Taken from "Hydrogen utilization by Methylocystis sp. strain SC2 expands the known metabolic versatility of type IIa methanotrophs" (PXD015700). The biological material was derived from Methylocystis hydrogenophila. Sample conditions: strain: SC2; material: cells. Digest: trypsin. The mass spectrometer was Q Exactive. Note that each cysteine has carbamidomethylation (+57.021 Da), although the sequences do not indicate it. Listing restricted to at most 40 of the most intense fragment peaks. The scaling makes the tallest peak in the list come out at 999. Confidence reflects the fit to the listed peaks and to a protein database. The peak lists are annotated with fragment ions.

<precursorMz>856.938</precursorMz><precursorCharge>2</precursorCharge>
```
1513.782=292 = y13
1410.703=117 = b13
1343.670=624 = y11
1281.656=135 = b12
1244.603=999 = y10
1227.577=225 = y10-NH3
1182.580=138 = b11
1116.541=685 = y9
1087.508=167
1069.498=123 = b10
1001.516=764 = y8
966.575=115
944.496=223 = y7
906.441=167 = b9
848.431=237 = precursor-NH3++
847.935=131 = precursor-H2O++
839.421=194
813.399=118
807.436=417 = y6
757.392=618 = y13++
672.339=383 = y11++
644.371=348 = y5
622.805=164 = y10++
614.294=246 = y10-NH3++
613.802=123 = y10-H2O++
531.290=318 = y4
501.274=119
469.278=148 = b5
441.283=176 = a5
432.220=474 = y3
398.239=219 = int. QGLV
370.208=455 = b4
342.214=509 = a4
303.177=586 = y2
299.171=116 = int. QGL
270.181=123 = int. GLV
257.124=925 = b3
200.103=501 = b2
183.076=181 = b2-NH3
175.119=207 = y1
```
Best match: AQGLVQDGHYLVEQR
Confidence in the match: 99%
Molecular formula: C74H117N23O24
Calculated mass: 1711.8642 Da
Share of listed intensity explained: 94%
Backbone bonds with an ion: 13 of 14
Order taken from the database: A1-Q2